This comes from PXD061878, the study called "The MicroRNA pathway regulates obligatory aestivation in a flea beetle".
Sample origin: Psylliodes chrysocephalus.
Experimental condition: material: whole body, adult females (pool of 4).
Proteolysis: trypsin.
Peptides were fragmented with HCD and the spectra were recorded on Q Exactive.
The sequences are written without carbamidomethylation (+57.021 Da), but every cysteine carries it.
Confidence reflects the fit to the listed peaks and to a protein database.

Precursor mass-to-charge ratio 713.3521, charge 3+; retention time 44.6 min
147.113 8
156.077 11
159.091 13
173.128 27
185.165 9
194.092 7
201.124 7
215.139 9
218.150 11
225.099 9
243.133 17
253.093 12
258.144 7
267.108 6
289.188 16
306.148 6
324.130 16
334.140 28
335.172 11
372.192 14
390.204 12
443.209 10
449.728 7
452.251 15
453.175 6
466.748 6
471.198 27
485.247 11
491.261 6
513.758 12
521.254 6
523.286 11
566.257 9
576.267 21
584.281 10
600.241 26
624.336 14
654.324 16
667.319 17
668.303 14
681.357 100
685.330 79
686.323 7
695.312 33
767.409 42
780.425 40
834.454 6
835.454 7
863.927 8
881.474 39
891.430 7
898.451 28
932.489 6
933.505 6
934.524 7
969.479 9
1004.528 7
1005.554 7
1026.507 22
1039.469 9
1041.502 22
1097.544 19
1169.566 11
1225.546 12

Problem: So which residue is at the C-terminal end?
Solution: Lysine, K.

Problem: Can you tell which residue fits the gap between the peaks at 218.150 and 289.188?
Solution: Subtraction gives 71.038, which matches the residue mass of alanine (A) (71.037).

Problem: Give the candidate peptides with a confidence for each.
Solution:
* KNFTYLMAGACTVGTAYAAK (secure, 99%)

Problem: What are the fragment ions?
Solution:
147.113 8 y1
156.077 11 ?
159.091 13 ?
173.128 27 ?
185.165 9 ?
194.092 7 ?
201.124 7 y2-NH3
215.139 9 ?
218.150 11 y2
225.099 9 ?
243.133 17 ?
253.093 12 ?
258.144 7 int. TVG
267.108 6 ?
289.188 16 y3
306.148 6 ?
324.130 16 ?
334.140 28 ?
335.172 11 ?
372.192 14 ?
390.204 12 ?
443.209 10 ?
449.728 7 b7(2+)
452.251 15 y4
453.175 6 ?
466.748 6 ?
471.198 27 ?
485.247 11 b8(2+)
491.261 6 b4
513.758 12 b9(2+)
521.254 6 y10(2+)
523.286 11 y5
566.257 9 ?
576.267 21 ?
584.281 10 ?
600.241 26 ?
624.336 14 y6
654.324 16 b5
667.319 17 ?
668.303 14 ?
681.357 100 y7
685.330 79 ?
686.323 7 y14(2+)
695.312 33 ?
767.409 42 b6
780.425 40 y8
834.454 6 ?
835.454 7 ?
863.927 8 ?
881.474 39 y9
891.430 7 ?
898.451 28 b7
932.489 6 ?
933.505 6 ?
934.524 7 ?
969.479 9 b8
1004.528 7 ?
1005.554 7 ?
1026.507 22 b9
1039.469 9 ?
1041.502 22 y10
1097.544 19 b10
1169.566 11 y12
1225.546 12 ?

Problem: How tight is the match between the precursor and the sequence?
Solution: With a calculated m/z of 713.3518, the error comes to +0.4 ppm.